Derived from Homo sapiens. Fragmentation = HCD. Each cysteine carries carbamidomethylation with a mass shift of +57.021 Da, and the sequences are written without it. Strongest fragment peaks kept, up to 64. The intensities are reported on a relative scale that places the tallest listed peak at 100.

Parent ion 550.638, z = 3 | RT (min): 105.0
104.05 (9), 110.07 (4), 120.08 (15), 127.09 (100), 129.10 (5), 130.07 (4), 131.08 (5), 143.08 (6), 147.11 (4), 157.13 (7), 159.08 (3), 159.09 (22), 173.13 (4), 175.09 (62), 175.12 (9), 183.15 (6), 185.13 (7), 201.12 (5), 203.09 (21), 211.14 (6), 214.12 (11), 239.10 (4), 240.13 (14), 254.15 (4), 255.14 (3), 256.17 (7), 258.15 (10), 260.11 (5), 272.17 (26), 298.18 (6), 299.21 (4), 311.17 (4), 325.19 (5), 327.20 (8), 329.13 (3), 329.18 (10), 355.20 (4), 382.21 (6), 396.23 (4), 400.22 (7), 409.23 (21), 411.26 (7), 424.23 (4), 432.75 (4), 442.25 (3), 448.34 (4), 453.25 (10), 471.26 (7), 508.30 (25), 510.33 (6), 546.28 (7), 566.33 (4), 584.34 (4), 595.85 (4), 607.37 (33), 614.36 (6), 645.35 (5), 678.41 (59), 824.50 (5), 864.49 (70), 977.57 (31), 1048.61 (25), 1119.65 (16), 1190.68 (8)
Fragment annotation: 175.12 (y1); 272.17 (y2); 409.23 (y3); 508.30 (y4); 607.37 (y5); 678.41 (y6); 864.49 (y7); 432.75 (y7^2); 977.57 (y8); 1048.61 (y9); 1119.65 (y10); 1190.68 (y11); 595.85 (y11^2); 203.09 (b2); 260.11 (b3); 255.14 (y2-NH3); 424.23 (y7-NH3^2); 329.13 (b4-H2O); 175.09 (a2); 143.08 (AA internal); 157.13 (LA-CO internal); 173.13 (SL-CO internal); 185.13 (LA internal); 201.12 (SL internal); 214.12 (AAA internal); 240.13 (GSL-H2O internal); 256.17 (LAA internal); 258.15 (GSL internal); 327.20 (LAAA internal); 329.18 (GSLA internal); 442.25 (AALW internal); 104.05 (imm(M)); 110.07 (imm(H)); 159.09 (imm(W))
Sequences that fit:
1) AMGSLAAALWAVVHPR 0.99
Modified residues: none | Cleavages seen: 13 of 15 | Observed mass: 1648.892 Da | Order not fixed by the main ion series: A1-M2, S4-L5